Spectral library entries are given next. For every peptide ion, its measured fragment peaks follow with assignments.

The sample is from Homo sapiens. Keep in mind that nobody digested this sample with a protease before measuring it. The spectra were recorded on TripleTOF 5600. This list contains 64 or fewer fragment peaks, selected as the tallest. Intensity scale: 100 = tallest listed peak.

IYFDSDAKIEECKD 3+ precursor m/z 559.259
120.083: 14 "imm F"
129.103: 23
136.076: 36 "imm Y"
143.120: 3
200.141: 4 "int AK"
203.064: 3 "int DS"
213.126: 5
217.098: 5
232.111: 6 "int CK"
235.110: 4
249.159: 53 "a2+"
262.135: 6 "y2+"
277.152: 15 "b2+"
277.163: 6
277.177: 3
283.146: 13
300.081: 3
365.149: 10 "y3+"
389.137: 4
465.165: 6
494.183: 6 "y4+"
525.196: 9
541.281: 3
569.268: 3 "y10++"
623.233: 7 "y5+"
623.251: 5
626.773: 8 "y11++"
630.314: 5
700.332: 17
700.847: 3
736.316: 9 "y6+"
736.334: 5
753.862: 3
759.371: 3
864.401: 5 "y7+"
864.432: 7
888.404: 3
906.405: 3
935.438: 6
935.449: 6 "y8+"
935.468: 7
940.449: 3 "b8+"
1004.462: 4
1035.483: 3
1035.501: 4 "b9-H2O+"
1050.495: 4 "y9+"
1119.478: 3
1119.510: 5 "y10-H2O+"
1137.499: 14
1137.519: 10 "y10+"
1137.542: 8
1209.442: 3
1252.527: 5 "y11+"
1252.550: 4
1252.566: 10
1252.589: 3
1381.563: 4
1399.578: 100 "y12+"
1553.764: 4
1562.673: 34 "y13+"
1562.733: 13
1675.760: 53 "parent+"
1675.983: 4
1866.793: 3
Match confidence: high

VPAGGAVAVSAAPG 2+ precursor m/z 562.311
173.092: 100 "y2+"
187.110: 5
240.133: 6 "int AAP"
244.129: 10 "y3+"
283.137: 5
311.173: 5
326.183: 10
354.172: 31
354.183: 17
356.189: 5
382.213: 5 "b5+"
396.229: 7
425.215: 5
425.242: 6
425.254: 10 "a6+"
425.264: 7
431.748: 9
453.244: 30 "b6+"
453.255: 21
453.270: 6
479.263: 5
496.287: 6
524.274: 24
524.289: 35
524.320: 7 "a7+"
552.304: 7
552.318: 16 "b7+"
578.343: 5
593.310: 5
595.354: 6 "a8+"
623.321: 5
623.335: 16
623.351: 40 "b8+"
623.366: 22
623.392: 6
664.358: 5
682.364: 5
692.377: 6
722.417: 9 "b9+"
722.432: 13
763.400: 6
763.415: 10
781.424: 6 "y10-H2O+"
781.450: 5
791.433: 26 "b10-H2O+"
791.457: 17
809.447: 5 "b10+"
809.470: 5
852.430: 6
852.449: 18
852.473: 20
852.492: 7 "a11+"
862.474: 8 "b11-H2O+"
862.506: 7
880.477: 7
880.494: 11 "b11+"
880.509: 5
880.525: 5
933.522: 12 "b12-H2O+"
951.480: 5
951.505: 26
951.539: 66 "b12+"
951.592: 6
1123.556: 7
Match confidence: high

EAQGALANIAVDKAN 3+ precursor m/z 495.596
129.103: 19
200.138: 11 "int KA"
226.118: 20
228.135: 9 "int NI"
242.147: 6
244.128: 25 "int DK"
254.151: 8
257.124: 9 "int AQG"
297.153: 9
299.172: 12 "int LAN"
311.133: 26 "b3-H2O+"
313.187: 7 "int GALA"
315.166: 17 "y3-NH3+"
325.183: 6
325.193: 8
332.193: 15 "y3+"
343.196: 7 "int VDK"
353.179: 8
368.155: 28 "b4-H2O+"
368.168: 12
371.166: 7
396.226: 12
414.233: 33 "int AVDK"
424.222: 8
430.197: 7 "y4-NH3+"
439.196: 35 "b5-H2O+"
442.232: 6
447.223: 51 "y4+"
457.207: 14 "b5+"
467.262: 8
485.266: 14
485.281: 17
529.266: 7 "y5-NH3+"
546.285: 100 "y5+"
552.272: 15 "b6-H2O+"
552.287: 10
570.272: 8
570.295: 13 "b6+"
570.308: 6 "y12-NH3++"
600.299: 7 "y6-NH3+"
617.315: 67
617.330: 95 "y6+"
623.313: 11 "b7-H2O+"
623.339: 7
641.313: 12
641.327: 10 "b7+"
641.342: 8 "b13++"
657.281: 8
730.409: 12 "y7+"
737.353: 9 "b8-H2O+"
738.326: 7
738.344: 8 "b8-NH3+"
755.357: 30
755.368: 26 "b8+"
755.382: 40
755.419: 9
850.456: 7 "b9-H2O+"
868.442: 23
868.457: 10 "b9+"
939.477: 21 "b10+"
989.516: 7
989.561: 7
1342.732: 6
1484.780: 32 "parent+"
Match confidence: high

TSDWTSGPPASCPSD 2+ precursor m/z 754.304
159.088: 21
169.092: 10
185.091: 27
221.078: 15 "y2+"
266.149: 14 "int PPA"
268.098: 7
274.115: 7
293.149: 8
300.115: 9 "y3-H2O+"
304.116: 11 "b3+"
318.119: 54
318.131: 100 "y3+"
335.171: 16
353.192: 11
407.168: 8
421.137: 14 "y4+"
421.146: 10
421.177: 7
425.162: 11
425.229: 13
438.175: 7
438.187: 8
453.199: 10
456.192: 11 "int PPASC"
456.201: 17
490.202: 9 "b4+"
503.216: 7
555.221: 8
600.227: 10
660.270: 7 "b6-H2O+"
676.251: 10
676.270: 22 "y7+"
735.290: 9 "b7+"
768.392: 8
773.297: 17
773.310: 20 "y8+"
773.326: 40
773.346: 12
819.423: 14
830.333: 8 "y9+"
830.344: 22
830.359: 8
917.381: 12 "y10+"
917.395: 8
982.414: 8 "b10-H2O+"
1000.413: 7 "y11-H2O+"
1000.435: 8 "b10+"
1000.444: 8
1000.457: 11
1018.443: 8
1125.504: 12
1150.566: 10
1172.444: 7
1172.475: 11 "b12-H2O+"
1190.455: 11
1190.469: 7 "b12+"
1190.488: 10
1249.656: 10
1449.569: 11
1507.692: 21
1507.793: 8
1567.752: 12
1788.862: 7
1852.925: 7
Match confidence: high